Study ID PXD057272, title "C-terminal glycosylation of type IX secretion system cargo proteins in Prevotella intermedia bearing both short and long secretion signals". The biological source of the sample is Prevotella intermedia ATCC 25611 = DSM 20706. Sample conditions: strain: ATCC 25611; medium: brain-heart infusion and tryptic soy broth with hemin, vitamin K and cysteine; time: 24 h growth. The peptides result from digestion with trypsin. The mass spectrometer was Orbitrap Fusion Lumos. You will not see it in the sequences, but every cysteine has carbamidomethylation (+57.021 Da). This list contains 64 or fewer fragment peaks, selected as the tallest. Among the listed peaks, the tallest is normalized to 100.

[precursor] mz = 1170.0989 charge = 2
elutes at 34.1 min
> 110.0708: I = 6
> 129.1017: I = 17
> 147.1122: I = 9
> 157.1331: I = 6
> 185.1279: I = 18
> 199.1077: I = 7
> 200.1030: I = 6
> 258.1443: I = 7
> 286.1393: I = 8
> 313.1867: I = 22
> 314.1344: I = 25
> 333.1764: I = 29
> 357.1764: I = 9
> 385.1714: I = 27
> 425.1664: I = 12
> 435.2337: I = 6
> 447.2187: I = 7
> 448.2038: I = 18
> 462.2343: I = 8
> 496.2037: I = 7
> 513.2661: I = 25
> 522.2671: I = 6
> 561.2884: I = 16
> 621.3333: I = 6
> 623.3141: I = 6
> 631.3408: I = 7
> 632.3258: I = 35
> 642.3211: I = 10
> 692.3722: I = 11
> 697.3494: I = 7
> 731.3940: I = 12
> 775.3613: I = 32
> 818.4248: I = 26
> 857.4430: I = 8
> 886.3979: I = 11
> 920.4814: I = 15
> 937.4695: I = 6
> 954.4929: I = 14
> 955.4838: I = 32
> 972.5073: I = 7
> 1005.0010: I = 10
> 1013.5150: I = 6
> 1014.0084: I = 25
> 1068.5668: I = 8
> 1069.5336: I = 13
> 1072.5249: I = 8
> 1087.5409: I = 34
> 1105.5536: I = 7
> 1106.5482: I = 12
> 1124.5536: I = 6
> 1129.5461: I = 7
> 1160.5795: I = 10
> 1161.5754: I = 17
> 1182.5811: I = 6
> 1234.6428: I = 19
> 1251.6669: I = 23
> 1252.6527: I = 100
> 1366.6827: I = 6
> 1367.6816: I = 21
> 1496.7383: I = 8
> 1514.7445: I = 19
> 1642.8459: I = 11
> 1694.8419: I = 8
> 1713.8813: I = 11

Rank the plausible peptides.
{"IAQPTDAKFDPSIHSVALN[+0.9840]GEK": 0.98}

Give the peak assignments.
110.07 is Imm-H, 129.10 is y1-H2O, 147.11 is y1, 157.13 is a2, 185.13 is b2, 199.11 is internal PT, 200.10 is internal AQ, 258.14 is y2-H2O, 286.14 is internal LN[+0.9840]G, 313.19 is b3, 314.13 is internal PTD, 333.18 is y3, 357.18 is internal ALN[+0.9840]G, 385.17 is internal PTDA, 435.23 is internal PSIH, 448.20 is y4, 462.23 is internal DAKF, 513.27 is internal PTDAK, 522.27 is internal PSIHS, 561.29 is y5, 621.33 is internal PSIHSV, 632.33 is y6, 697.35 is b7, 731.39 is y7, 818.42 is y8, 857.44 is y16(2+), 937.47 is y9-H2O, 955.48 is y9, 972.51 is b9, 1005.00 is y19-H2O(2+), 1014.01 is y19(2+), 1068.57 is y10, 1069.53 is b10-H2O, 1087.54 is b10, 1161.58 is parent-NH3(2+), 1234.64 is y12-H2O, 1252.65 is y12, 1367.68 is y13, 1496.74 is y14-H2O, 1514.74 is y14, 1642.85 is y15, 1713.88 is y16

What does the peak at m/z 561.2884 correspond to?
That's y5 at m/z 561.2884, in other words the last 5 residues (LNGEK), charge 1+.

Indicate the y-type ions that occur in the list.
y1, y3, y4, y5, y6, y7, y8, y9, y10, y12, y13, y14, y15, y16 and y19.

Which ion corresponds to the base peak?
That peak, m/z 1252.6527, is y12: the last 12 residues (PSIHSVALNGEK), charge 1+.

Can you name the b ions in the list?
b2, b3, b7, b9 and b10.